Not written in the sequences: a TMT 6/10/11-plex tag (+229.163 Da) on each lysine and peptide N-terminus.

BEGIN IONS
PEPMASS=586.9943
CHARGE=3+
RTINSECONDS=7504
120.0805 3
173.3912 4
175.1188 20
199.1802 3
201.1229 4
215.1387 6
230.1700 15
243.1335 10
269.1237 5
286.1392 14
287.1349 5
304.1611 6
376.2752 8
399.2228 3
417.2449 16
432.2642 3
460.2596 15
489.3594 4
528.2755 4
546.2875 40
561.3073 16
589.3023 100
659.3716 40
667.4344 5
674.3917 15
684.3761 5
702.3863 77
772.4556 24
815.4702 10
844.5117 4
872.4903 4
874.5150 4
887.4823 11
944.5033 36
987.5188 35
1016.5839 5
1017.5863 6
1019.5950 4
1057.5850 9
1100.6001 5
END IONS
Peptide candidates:
* TEEILGDLLEIER, 0.99
Modified residues: only the fixed ones
Elemental formula: C74[13C]4H132N17[15N]O27
Theoretical neutral mass: 1757.9614 Da
Mass error: -0.2 ppm
Share of listed intensity explained: 90%
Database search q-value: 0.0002
Protein match: Cleavage and polyadenylation specificity factor subunit 1 (Cpsf160, Q9V726)
Position in protein: 1438-1450
Observed mass: 1757.961 Da
Stretches of unproven order: T1-E2
Matched peaks: y1 = 175.12, internal EI-28 = 215.14, cleaved tag = 230.17, internal EI = 243.13, internal LGD = 286.14, y2-17 = 287.13, y2 = 304.16, internal ILGD = 399.22, y3 = 417.24, a2 = 432.26, b2 = 460.26, y4-18 = 528.28, y4 = 546.29, a3 = 561.31, b3 = 589.30, y5 = 659.37, a4 = 674.39, b4-18 = 684.38, b4 = 702.39, y6 = 772.46, b5 = 815.47, b6 = 872.49, y7 = 887.48, y8 = 944.50, b7 = 987.52, y9 = 1057.59, b8 = 1100.60

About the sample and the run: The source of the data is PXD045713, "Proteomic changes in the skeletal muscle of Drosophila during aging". Material from Drosophila melanogaster was analysed. Sample conditions: run type: fraction series; strain: w1118; material: thorax (skeletal muscle), male; mixed conditions: age 1 week and 8 weeks; fraction: 10. Protein cleavage by trypsin. Spectra from Orbitrap Fusion, fragmentation method HCD.